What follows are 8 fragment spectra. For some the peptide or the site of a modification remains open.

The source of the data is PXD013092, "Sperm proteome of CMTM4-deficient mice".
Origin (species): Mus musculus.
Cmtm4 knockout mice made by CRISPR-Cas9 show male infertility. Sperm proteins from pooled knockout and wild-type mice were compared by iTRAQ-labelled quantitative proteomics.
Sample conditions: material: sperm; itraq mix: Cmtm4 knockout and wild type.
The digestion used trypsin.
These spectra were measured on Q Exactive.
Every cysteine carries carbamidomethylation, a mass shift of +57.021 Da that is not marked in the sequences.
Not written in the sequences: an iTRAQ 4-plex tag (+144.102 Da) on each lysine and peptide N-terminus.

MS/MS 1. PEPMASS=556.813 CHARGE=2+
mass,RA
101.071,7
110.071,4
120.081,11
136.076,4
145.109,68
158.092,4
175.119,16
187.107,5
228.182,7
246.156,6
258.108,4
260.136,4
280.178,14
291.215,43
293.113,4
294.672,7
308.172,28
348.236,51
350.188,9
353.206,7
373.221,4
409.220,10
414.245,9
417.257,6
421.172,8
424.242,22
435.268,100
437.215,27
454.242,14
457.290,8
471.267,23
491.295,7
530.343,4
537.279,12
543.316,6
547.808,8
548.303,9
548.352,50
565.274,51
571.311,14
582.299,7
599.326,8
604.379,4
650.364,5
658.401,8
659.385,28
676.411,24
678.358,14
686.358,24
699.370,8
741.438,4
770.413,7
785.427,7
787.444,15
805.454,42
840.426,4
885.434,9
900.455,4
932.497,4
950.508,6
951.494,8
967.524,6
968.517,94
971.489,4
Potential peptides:
- YTLQDGK | 0.40
Neutral mass: 1111.611 Da
Marked peaks: cleaved tag at 145.11, y_2 at 348.24, y_1 at 291.22, y_6 at 805.45, b_1 at 308.17, y_6-H2O at 787.44, a_1 at 280.18, b_2 at 409.22, precursor-NH3(2+) at 548.30, precursor-H2O(2+) at 547.81, Imm-Q at 101.07, b_4 at 650.36, Imm-Y at 136.08

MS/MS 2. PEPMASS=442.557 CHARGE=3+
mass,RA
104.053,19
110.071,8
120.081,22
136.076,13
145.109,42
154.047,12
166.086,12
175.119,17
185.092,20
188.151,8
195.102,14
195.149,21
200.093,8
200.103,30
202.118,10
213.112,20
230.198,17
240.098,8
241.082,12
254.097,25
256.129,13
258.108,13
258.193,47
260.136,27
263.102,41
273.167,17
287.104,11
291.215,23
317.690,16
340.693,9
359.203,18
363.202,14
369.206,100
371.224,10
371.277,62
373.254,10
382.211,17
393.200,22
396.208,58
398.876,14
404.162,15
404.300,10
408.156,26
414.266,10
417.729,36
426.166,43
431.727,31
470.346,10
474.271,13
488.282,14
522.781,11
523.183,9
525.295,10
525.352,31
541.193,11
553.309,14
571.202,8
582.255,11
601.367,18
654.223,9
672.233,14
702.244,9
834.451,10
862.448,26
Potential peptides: none found
Neutral mass: 1324.649 Da

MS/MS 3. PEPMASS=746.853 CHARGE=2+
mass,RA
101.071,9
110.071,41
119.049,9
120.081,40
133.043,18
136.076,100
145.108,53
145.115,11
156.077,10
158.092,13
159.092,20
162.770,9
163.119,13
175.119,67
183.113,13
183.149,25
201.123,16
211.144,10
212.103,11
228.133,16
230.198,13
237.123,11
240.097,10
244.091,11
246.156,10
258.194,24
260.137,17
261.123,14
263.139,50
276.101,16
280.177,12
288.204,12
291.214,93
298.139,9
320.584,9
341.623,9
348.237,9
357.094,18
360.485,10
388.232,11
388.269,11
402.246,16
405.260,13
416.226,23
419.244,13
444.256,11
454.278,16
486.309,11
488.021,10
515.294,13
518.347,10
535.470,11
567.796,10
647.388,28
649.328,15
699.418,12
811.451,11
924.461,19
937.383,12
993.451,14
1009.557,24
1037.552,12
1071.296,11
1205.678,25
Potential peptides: no reliable match
Neutral mass: 1491.691 Da

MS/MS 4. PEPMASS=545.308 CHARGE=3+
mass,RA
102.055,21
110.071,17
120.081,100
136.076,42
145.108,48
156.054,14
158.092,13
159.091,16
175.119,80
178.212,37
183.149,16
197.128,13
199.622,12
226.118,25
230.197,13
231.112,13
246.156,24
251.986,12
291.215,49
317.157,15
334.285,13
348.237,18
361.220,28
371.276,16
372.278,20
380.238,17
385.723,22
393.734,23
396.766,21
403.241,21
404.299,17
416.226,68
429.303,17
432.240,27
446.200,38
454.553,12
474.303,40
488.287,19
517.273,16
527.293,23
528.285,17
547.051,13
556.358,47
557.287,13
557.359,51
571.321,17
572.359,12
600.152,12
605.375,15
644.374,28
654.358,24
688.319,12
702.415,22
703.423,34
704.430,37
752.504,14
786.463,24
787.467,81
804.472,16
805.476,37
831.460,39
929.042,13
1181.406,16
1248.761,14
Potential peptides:
- TELTTLEEVLSVR | 0.85
Calculated mass: 1632.9056 Da | Backbone bonds with an ion: 7 of 12 | Neutral mass: 1632.902 Da
Marked peaks: y_1 at 175.12, y_7(2+) at 416.23, cleaved tag at 145.11, y_4 at 474.30, y_7 at 831.46, y_3 at 361.22, b_1 at 246.16, y_6 at 702.42, Imm-E at 102.06, b_3 at 488.29, b_4-H2O at 571.32, y_1-NH3 at 158.09

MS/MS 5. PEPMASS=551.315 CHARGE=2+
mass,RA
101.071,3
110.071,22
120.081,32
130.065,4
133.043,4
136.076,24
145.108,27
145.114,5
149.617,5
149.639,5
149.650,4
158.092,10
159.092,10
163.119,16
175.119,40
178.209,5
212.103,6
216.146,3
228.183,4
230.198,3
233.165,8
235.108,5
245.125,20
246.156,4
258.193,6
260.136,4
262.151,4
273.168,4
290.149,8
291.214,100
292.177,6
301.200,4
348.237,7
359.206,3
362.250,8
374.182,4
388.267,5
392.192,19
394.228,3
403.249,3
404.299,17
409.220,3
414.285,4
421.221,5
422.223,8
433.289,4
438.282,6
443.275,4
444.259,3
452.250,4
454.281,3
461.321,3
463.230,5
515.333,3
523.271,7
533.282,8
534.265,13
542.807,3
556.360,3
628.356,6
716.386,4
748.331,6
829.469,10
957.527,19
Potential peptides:
- QLNQLWR | 0.55
Neutral mass: 1100.615 Da
Marked peaks: y_1 at 175.12, cleaved tag at 145.11, Imm-W at 159.09, y_1-NH3 at 158.09, y_6 at 829.47, b_4 at 628.36, b_1 at 273.17, y_5 at 716.39, precursor-NH3(2+) at 542.81, Imm-Q at 101.07

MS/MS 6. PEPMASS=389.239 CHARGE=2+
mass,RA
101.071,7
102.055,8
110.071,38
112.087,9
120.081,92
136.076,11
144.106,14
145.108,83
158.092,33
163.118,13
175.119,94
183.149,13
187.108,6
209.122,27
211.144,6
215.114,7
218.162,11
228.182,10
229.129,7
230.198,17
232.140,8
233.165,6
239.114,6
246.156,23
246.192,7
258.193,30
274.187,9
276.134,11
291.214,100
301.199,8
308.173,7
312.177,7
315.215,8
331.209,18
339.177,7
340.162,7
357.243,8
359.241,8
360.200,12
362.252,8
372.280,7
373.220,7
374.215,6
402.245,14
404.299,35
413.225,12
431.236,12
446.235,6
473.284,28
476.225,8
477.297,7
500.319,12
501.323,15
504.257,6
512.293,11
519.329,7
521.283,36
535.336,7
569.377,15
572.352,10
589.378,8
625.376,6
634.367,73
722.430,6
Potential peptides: no confident match
Neutral mass: 776.463 Da

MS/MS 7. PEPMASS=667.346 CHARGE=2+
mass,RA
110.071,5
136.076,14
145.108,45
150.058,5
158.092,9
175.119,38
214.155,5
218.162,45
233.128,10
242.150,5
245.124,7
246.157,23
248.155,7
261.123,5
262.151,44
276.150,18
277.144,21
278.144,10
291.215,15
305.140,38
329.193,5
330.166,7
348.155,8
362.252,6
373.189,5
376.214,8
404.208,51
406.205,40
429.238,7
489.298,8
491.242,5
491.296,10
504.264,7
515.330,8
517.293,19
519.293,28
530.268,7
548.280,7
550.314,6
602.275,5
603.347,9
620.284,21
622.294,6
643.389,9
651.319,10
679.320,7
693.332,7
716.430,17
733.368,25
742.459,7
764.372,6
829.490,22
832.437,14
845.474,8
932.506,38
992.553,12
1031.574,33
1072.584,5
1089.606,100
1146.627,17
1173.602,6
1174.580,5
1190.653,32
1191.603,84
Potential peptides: unassigned
Neutral mass: 1332.677 Da

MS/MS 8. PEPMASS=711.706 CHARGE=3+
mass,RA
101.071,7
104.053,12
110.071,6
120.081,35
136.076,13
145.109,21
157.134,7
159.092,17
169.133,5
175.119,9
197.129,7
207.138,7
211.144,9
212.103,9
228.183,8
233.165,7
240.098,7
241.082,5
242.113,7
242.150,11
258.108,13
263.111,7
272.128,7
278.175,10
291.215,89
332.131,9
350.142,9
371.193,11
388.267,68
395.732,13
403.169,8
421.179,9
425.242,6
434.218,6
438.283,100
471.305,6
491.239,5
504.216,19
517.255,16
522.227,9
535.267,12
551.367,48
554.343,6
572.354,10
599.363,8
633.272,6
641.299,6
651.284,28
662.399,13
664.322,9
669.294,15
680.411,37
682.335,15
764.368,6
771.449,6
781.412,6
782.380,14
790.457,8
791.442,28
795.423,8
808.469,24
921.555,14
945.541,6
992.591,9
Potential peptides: not identified
Neutral mass: 2132.096 Da